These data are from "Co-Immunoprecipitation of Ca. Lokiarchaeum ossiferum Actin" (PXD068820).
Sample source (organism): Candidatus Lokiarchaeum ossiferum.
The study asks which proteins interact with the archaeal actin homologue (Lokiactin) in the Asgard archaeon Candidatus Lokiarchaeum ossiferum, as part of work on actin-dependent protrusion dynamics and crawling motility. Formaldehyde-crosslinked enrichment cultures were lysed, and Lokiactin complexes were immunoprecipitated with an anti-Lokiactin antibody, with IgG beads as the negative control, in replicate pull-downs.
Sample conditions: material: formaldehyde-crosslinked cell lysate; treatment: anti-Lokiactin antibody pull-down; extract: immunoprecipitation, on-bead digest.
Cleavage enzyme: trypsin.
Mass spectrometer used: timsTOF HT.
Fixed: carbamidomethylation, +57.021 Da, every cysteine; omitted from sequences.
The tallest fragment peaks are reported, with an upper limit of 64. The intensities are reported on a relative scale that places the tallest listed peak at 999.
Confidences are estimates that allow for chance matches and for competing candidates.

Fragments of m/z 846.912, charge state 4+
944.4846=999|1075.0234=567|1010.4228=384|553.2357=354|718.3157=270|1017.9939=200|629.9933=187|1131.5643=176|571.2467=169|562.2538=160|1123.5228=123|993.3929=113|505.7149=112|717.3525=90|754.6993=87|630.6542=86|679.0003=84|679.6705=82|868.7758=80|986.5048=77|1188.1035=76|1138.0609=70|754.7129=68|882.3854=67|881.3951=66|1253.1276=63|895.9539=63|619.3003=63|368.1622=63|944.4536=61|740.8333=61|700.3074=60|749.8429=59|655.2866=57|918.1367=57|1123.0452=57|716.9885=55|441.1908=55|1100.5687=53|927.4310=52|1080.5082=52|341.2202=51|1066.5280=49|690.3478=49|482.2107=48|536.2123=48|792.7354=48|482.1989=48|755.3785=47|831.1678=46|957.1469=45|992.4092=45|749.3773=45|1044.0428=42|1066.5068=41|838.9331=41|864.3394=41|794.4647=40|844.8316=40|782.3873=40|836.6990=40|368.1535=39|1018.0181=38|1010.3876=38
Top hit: EQQNAFYEILNM[Oxidation]PNLNEEQRN[Deamidated]GFIQSLK
ID confidence: low, 60%
Other possibilities: EQQNAFYEILNM[Oxidation]PNLN[Deamidated]EEQRNGFIQSLK, very low, 10%; EQQNAFYEILNM[Oxidation]PNLNEEQRNGFIQ[Deamidated]SLK, very low, 5%; EQQNAFYEILNM[Oxidation]PNLNEEQ[Deamidated]RNGFIQSLK, very low, 5%
The fragments leave the site open.
Protein's organism: Staphylococcus aureus; Neutral mass: 3383.619 Da
Ions assigned under the best match:
782.3873	y(13)^2
838.9331	y(14)^2
895.9539	y(15)^2
944.4846	y(16)^2
629.9933	y(16)^3
1017.9939	y(17)^2
679.0003	y(17)^3
1075.0234	y(18)^2
1131.5643	y(19)^2
754.7129	y(19)^3
1188.1035	y(20)^2
571.2467	b(5)
718.3157	b(6)
1010.4228	b(8)
1066.5068	y(18)-NH3^2
1123.0452	y(19)-NH3^2
368.1535	b(3)-H2O
482.1989	b(4)-H2O
553.2357	b(5)-H2O
700.3074	b(6)-H2O
992.4092	b(8)-H2O
993.3929	b(8)-NH3
341.2202	int ILN